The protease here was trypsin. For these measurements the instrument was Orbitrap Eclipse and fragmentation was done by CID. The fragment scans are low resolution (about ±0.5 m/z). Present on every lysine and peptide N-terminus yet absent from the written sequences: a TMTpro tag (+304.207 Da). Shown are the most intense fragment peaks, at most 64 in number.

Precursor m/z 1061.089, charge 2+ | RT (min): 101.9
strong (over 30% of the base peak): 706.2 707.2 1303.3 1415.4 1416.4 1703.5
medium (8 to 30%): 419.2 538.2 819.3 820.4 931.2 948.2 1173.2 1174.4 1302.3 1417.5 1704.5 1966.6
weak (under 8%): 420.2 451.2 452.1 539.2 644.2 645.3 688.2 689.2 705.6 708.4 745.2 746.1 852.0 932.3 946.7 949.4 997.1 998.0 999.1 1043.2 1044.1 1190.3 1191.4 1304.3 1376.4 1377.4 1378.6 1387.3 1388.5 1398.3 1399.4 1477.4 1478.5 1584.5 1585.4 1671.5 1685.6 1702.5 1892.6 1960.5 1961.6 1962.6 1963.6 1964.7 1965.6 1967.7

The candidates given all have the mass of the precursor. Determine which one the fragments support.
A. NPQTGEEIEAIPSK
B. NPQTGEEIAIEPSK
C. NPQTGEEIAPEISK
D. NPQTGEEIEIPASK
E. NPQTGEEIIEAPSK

Option D: NPQTGEEIEIPASK. Matching b and y ions: 16 for A, 14 for B, 14 for C, 18 for D and 16 for E.

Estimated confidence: 99%
Annotated peaks: 419.2: b1, 420.2: b1 M+1, 451.2: y1, 538.2: y2, 539.2: y2 M+1, 644.2: b3, 688.2: y4-H2O, 706.2: y4, 707.2: y4 M+1, 745.2: b4, 819.3: y5, 820.4: y5 M+1, 852.0: y13²⁺, 931.2: b6, 932.3: b6 M+1, 948.2: y6, 949.4: y6 M+1, 1043.2: b7-NH3, 1044.1: b7-NH3 M+1, 1173.2: b8, 1190.3: y8, 1302.3: b9, 1376.4: y10, 1398.3: b10-NH3, 1399.4: b10-NH3 M+1, 1415.4: b10, 1477.4: y11, 1685.6: y13-NH3, 1702.5: y13